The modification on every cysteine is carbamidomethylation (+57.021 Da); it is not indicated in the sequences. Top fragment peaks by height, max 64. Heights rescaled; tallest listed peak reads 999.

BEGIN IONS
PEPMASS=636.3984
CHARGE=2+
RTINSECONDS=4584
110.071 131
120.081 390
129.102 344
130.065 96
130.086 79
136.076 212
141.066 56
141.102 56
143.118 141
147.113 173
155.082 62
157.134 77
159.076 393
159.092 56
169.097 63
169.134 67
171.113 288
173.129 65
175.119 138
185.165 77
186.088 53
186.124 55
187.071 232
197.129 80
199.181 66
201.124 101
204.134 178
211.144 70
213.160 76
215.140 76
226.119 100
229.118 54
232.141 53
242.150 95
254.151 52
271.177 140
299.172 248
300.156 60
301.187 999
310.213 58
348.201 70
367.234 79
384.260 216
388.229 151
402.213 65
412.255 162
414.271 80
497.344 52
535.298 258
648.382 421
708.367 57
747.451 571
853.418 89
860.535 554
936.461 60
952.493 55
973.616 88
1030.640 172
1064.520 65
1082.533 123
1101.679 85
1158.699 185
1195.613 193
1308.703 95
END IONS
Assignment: IGAGLLVLFGVGR
Confidence: very strong, 99%
Not ruled out: nothing close
Mods: none; Molecular formula: C60H102N16O14; Precursor error: +4.8 ppm; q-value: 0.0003
Annotated peaks:
175.12	y1+
232.14	y2+
388.23	y4+
535.30	y5+
648.38	y6+
747.45	y7+
860.54	y8+
973.62	y9+
1030.64	y10+
1101.68	y11+
1158.70	y12+
171.11	b2+
242.15	b3+
299.17	b4+
412.26	b5+
143.12	a2+
271.18	a4+
384.26	a5+
185.17	internal LV-CO
186.09	internal GAG
213.16	internal LV
120.08	immonium F

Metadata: The protein sample was treated with trypsin for digestion. The instrument in this experiment was Orbitrap Exploris 480; ions were fragmented by HCD.